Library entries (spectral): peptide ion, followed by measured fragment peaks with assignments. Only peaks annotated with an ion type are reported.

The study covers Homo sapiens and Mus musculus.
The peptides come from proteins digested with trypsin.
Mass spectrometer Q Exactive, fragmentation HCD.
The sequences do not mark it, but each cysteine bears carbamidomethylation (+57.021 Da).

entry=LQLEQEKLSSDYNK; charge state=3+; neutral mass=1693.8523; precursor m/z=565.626
129.102|100 "y1-H2O"
130.086|25 "y1-NH3"
136.076|20 "imm Y"
147.113|29 "y1"
201.124|8 "int. LS"
214.155|9 "a2"
215.139|11 "int. LE-CO"
225.123|30 "b2-NH3"
240.098|4 "int. EQ-H2O"
240.134|9 "int. EK-H2O"
242.150|52 "b2"
243.134|10 "int. LE"
244.130|12 "y2-NH3"
258.108|12 "int. EQ"
258.144|3 "int. EK"
261.156|23 "y2"
371.191|13 "int. QLE"
424.219|21 "y3"
500.236|4 "int. LEQE"
539.249|4 "y4"
597.292|14 "y10-H2O++"
597.786|20 "y10-NH3++"
606.301|9 "y10++"
608.269|3 "y5-H2O"
626.276|13 "y5"
661.816|11 "y11-H2O++"
662.321|15 "y11-H2O++ isotope"
670.825|12 "y11++"
713.306|35 "y6"
718.854|7 "y12-NH3++"
727.365|50 "y12++"
782.389|3 "y13-H2O++"
782.879|38 "y13-NH3++"
791.387|16 "y13++"
826.395|28 "y7"
852.441|4 "b7-NH3"
954.490|12 "y8"
1066.501|3 "y9-NH3"
1083.537|9 "y9"
1194.556|3 "y10-NH3"
1211.594|3 "y10"
$$$$
Estimated probability: 99%